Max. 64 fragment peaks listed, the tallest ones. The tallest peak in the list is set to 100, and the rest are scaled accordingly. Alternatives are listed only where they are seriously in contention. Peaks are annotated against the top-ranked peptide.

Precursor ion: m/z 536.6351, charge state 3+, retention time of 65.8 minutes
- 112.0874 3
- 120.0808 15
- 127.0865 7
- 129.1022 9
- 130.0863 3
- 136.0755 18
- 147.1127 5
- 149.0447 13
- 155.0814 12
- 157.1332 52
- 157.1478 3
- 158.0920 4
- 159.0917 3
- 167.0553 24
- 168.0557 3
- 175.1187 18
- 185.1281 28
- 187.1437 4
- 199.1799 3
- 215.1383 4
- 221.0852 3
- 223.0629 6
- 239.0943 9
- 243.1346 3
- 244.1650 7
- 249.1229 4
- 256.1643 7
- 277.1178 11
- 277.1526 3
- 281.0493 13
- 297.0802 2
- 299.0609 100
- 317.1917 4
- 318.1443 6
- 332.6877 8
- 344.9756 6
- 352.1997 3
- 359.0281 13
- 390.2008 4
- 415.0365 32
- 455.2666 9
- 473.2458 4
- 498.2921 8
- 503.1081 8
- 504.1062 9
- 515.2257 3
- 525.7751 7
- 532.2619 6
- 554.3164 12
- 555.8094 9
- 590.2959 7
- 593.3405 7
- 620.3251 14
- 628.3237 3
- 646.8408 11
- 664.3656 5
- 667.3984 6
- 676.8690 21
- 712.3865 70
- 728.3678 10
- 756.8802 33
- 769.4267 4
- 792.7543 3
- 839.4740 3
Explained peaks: 175.1187 (y1 +R) | 317.1917 (y3 +AA) | 593.3405 (y5 +YI) | 839.4740 (y7 +FV) | 555.8094 (y9^2 +DR) | 620.3251 (y10^2 +E) | 676.8690 (y11^2 +I) | 712.3865 (y12^2 +A) | 185.1281 (b2 +AL) | 256.1643 (b3 +A) | 498.2921 (b5 +IE) | 769.4267 (b7 +DR) | 158.0920 (y1-17) | 157.1332 (a2) | 112.0874 (imm. R-17) | 120.0808 (imm. F) | 136.0755 (imm. Y)
First choice: ALAIEDRFVYIAAR, firm, 99%
Formula: C74H118N20O20; Calculated monoisotopic mass: 1606.8831 Da; Intensity explained: 38%; Bonds covered: 8 of 13; Protein: Kelch-like protein 11 (KLHL11, Q9NVR0); Residues: 496-509; Organism: Homo sapiens; Precursor neutral mass: 1606.883 Da

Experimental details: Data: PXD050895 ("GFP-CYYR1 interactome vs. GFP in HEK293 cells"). The sample material stems from Homo sapiens. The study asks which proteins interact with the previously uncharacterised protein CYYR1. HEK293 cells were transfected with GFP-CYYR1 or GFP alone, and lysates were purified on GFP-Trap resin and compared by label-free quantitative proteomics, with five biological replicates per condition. Experimental condition: strain: HEK293; material: cell lysate; extract: GFP-Trap affinity pull-down. The protease here was trypsin. The instrument was Q Exactive HF-X, and the fragmentation method was HCD.